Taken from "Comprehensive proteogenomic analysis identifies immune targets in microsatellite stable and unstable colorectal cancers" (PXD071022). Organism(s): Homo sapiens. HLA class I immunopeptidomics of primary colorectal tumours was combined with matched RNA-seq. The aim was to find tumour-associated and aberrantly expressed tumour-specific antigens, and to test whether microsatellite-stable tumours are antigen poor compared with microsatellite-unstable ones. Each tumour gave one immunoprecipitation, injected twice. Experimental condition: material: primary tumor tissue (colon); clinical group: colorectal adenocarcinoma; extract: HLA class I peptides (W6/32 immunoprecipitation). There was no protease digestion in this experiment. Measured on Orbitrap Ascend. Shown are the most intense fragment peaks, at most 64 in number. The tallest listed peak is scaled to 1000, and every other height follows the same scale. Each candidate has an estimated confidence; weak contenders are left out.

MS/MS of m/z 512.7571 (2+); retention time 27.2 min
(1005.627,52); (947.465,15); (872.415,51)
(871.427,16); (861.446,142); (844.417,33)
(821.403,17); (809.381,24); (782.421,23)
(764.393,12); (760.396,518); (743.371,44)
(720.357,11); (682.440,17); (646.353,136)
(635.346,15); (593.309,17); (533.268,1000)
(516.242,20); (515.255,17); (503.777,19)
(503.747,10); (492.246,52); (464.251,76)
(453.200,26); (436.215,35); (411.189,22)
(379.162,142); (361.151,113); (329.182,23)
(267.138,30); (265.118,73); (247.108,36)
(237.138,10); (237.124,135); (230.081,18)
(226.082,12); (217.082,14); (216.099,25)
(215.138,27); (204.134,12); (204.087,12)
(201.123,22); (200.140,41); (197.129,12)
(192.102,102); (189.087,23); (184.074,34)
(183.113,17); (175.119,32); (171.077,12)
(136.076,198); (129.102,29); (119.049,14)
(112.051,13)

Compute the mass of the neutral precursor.
Subtract 1.00728 from the m/z and multiply the result by 2: 1023.500 Da.

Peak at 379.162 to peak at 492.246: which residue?
The match is leucine or isoleucine (L/I): gap 113.084, residue mass 113.084.

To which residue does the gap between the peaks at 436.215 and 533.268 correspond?
Here the gap is 97.053, a match for proline (P) with its residue mass of 97.053.

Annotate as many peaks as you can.
175.12 is y1 | 436.22 is y4 | 533.27 is y5 | 267.14 is y5++ | 646.35 is y6 | 760.40 is y7 | 861.45 is y8 | 265.12 is b2 | 379.16 is b3 | 492.25 is b4 | 515.26 is y5-H2O | 516.24 is y5-NH3 | 743.37 is y7-NH3 | 844.42 is y8-NH3 | 247.11 is b2-H2O | 361.15 is b3-H2O | 237.12 is a2 | 464.25 is a4 | 503.75 is p-H2O++ | 216.10 is int(TN) | 329.18 is int(TNL) | 136.08 is imm(Y)

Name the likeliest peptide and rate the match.
YTNLPSSSR 0.99

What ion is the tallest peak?
The ion at m/z 533.268 is y5, corresponding to the last 5 residues (PSSSR), charge 1+.

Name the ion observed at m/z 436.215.
m/z 436.215: y4, the last 4 residues (SSSR), charge 1+.

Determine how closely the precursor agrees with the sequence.
That is an error of +1.1 ppm, since the calculated m/z is 512.7565.

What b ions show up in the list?
b2, b3 and b4.